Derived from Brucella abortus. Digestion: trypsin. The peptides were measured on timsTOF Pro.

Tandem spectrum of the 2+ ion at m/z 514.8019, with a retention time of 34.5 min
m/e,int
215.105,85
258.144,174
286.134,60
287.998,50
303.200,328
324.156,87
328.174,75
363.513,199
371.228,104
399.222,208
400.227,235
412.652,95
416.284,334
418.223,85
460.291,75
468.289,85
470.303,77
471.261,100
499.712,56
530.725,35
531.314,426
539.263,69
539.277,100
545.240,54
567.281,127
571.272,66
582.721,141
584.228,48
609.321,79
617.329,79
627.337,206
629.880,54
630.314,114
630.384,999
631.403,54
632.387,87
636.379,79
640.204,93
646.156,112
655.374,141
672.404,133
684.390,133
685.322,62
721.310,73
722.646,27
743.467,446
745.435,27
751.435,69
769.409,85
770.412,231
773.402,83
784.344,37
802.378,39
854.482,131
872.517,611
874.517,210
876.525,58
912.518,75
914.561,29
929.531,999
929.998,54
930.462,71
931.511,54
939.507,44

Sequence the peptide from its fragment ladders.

A neutral mass of 1027.589 Da follows from the precursor at m/z 514.8019 with charge 2+.

y series (read from the C-terminus; start 19.018, water plus a proton):
y(n) 303.200: +284.182 = a gap consistent with K + R
y(n) 416.284: +113.084 = L/I
y(n) 531.314: +115.030 = D
y(n) 630.384: +99.070 = V
y(n) 743.467: +113.083 = L/I
y(n) 872.517: +129.050 = E
y(n) 929.531: +57.014 = G
MH+ exceeds the last y ion by 99.07, corresponding to V

Partial sequence: VGELVDL[284.182 Da]. L = Leu or Ile.

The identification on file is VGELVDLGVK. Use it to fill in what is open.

GVK accounts for the 284.182 gap (calc. 284.185).
Calculated mass 1027.591 Da; observed 1027.589 Da.

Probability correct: 99%
Peak identities: 215.11 [internal VD], 258.14 [a3], 303.20 [y3], 371.23 [a4], 399.22 [b4], 416.28 [y4], 531.31 [y5], 630.38 [y6], 743.47 [y7], 854.48 [y8-H2O], 872.52 [y8], 912.52 [y9-NH3], 929.53 [y9]